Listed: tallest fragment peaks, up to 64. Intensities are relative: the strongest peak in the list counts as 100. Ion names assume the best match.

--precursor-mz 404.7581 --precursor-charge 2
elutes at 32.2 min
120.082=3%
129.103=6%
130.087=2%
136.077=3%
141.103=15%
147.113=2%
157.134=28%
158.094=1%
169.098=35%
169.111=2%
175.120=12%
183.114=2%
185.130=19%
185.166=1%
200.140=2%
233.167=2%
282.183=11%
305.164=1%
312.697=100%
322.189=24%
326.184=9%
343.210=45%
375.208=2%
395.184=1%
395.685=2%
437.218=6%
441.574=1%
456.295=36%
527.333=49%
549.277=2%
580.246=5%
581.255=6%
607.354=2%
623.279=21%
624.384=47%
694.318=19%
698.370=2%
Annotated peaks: 312.697 y6++, 527.333 y5, 624.384 y6, 343.210 y3, 456.295 y4, 169.098 int. AP, 157.134 a2, 185.130 b2, 141.103 int. AP-CO, 175.120 y1, 282.183 b3, 326.184 y3-NH3, 607.354 y6-NH3, 158.094 y1-NH3
Top candidate: LAPALPAR [near certain, 99%]
Chemical formula: C37H65N11O9; Calculated monoisotopic mass: 807.4967 Da; Precursor error: +6.1 ppm; Backbone bonds with an ion: 5 of 7; Neutral mass: 807.502 Da; Order taken from the database: L1-A2, P6-A7

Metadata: organism=Homo sapiens. Digestion: trypsin. Dissociation method: HCD.